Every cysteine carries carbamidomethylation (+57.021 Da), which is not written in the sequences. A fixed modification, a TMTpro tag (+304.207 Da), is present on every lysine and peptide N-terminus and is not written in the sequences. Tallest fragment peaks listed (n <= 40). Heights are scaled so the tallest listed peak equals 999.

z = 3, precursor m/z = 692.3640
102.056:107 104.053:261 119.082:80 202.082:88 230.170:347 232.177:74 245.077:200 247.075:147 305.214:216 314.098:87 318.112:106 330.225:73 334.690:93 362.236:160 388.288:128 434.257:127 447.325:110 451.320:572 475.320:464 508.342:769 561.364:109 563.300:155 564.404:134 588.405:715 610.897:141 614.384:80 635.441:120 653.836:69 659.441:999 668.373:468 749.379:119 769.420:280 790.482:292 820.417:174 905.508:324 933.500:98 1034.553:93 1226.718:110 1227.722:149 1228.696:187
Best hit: GILAMDESNATCGK (confident, 99%)
Modifications: only the fixed ones; Calculated mass: 2074.0684 Da; Share of listed intensity explained: 72%; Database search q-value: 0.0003; Measured neutral mass: 2074.070 Da; Residues the ladder does not order: S8-A10
Ions assigned: {"y1 +K": 451.320, "y2 +G": 508.342, "y3 +C": 668.373, "y3^2": 334.690, "y4 +T": 769.420, "b1 +G": 362.236, "b2 +I": 475.320, "b3 +L": 588.405, "b4 +A": 659.441, "b5 +M": 790.482, "b6 +D": 905.508, "b7 +E": 1034.553, "a2": 447.325, "int(SN)": 202.082, "int(DE)": 245.077, "int(MD)": 247.075, "int(AMD)": 318.112, "E immonium": 102.056, "M immonium": 104.053, "tag ion": 305.214}

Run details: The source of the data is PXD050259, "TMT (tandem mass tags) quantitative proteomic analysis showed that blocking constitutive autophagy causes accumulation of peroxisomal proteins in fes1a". The sample was taken from Arabidopsis thaliana. Digestion: trypsin. Acquisition details: instrument Q Exactive HF, fragmentation HCD.